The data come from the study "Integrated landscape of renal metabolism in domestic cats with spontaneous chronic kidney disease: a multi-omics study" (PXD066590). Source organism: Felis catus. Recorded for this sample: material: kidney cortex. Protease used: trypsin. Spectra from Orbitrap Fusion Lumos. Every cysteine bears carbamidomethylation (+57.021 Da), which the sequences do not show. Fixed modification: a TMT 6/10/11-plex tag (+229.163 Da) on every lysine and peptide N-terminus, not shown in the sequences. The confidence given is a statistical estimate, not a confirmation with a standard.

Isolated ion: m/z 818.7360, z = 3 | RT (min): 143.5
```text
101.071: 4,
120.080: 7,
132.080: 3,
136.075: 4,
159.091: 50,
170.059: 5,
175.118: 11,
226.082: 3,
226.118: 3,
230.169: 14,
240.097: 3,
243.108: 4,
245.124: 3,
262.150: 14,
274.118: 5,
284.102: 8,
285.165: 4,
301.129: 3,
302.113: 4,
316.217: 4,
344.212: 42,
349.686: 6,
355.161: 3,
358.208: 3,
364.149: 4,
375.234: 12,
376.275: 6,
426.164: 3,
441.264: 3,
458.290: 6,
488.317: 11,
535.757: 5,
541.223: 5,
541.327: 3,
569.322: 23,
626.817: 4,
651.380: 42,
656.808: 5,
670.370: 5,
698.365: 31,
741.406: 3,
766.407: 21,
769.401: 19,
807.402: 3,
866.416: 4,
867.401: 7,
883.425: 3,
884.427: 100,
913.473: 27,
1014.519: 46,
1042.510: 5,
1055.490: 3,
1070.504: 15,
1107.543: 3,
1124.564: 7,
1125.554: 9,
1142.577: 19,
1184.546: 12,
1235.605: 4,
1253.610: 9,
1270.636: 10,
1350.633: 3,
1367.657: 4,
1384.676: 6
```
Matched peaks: 101.071 is Imm-Q | 120.080 is Imm-F | 136.075 is Imm-Y | 159.091 is Imm-W | 175.118 is y1 | 226.118 is internal PQ | 230.169 is intact tag | 243.108 is internal NQ | 245.124 is y2-NH3 | 262.150 is y2 | 274.118 is internal DW-CO | 301.129 is internal WN | 302.113 is internal DW | 316.217 is a1 | 344.212 is b1 | 355.161 is internal PQE | 358.208 is y3-NH3 | 364.149 is internal TFD | 375.234 is y3 | 426.164 is internal FDY | 441.264 is b2 | 488.317 is y4 | 541.223 is internal PQEAD | 541.327 is a3 | 569.322 is b3 | 626.817 is y10-H2O(2+) | 651.380 is y5 | 670.370 is a4 | 698.365 is b4 | 741.406 is a5 | 766.407 is y6 | 769.401 is b5 | 866.416 is b6-H2O | 867.401 is b6-NH3 | 884.427 is b6 | 913.473 is y7 | 1014.519 is y8 | 1042.510 is a7 | 1070.504 is b7 | 1124.564 is y9-H2O | 1125.554 is y9-NH3 | 1142.577 is y9 | 1184.546 is b8 | 1253.610 is y10-NH3 | 1270.636 is y10 | 1367.657 is y11-NH3 | 1384.676 is y11
Interpretation: NPQEADWNQQTFDYLLSR, probability 0.99
Modifications: only the fixed ones; Chemical formula: C106[13C]4H161N28[15N]O35; Monoisotopic mass: 2453.1814 Da; Precursor error: +1.9 ppm; Protein: D-amino-acid oxidase (DAO, A0ABI8ACL7); Residues: 61-78; Taxon: Felis catus; Observed mass: 2453.186 Da; Stretches of unproven order: none